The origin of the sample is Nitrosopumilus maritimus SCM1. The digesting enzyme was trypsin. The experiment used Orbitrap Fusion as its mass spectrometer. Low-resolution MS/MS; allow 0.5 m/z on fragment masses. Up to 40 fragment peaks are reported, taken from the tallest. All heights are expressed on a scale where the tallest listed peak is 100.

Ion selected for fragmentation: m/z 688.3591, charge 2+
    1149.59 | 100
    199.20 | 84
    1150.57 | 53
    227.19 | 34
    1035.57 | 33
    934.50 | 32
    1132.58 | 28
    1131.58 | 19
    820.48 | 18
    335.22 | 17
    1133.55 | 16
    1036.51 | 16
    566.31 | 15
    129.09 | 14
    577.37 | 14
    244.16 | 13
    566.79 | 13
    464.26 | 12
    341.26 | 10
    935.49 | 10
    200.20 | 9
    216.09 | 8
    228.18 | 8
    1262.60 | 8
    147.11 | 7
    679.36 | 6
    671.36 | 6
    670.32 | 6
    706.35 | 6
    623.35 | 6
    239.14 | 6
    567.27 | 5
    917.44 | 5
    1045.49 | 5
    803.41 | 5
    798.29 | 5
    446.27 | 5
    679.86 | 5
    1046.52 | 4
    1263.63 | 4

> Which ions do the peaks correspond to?
147.11 y1 +K
335.22 y3 +ST
464.26 y4 +E
577.37 y5 +L
706.35 y6 +E
820.48 y7 +N
934.50 y8 +N
1035.57 y9 +T
1149.59 y10 +N
1262.60 y11 +I
227.19 b2 +II
341.26 b3 +N
670.32 b6 +TNN
129.09 y1-H2O
446.27 y4-H2O
803.41 y7-NH3
917.44 y8-NH3
1131.58 y10-H2O
1132.58 y10-NH3
566.31 y10-H2O++
199.20 a2
679.36 prec-H2O++
935.49 y8 13C
1036.51 y9 13C
1133.55 y10-NH3 13C
1150.57 y10 13C
1263.63 y11 13C

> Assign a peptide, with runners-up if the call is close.
- IINTNNELESTK (confidence 99%)

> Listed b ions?
b2, b3 and b6.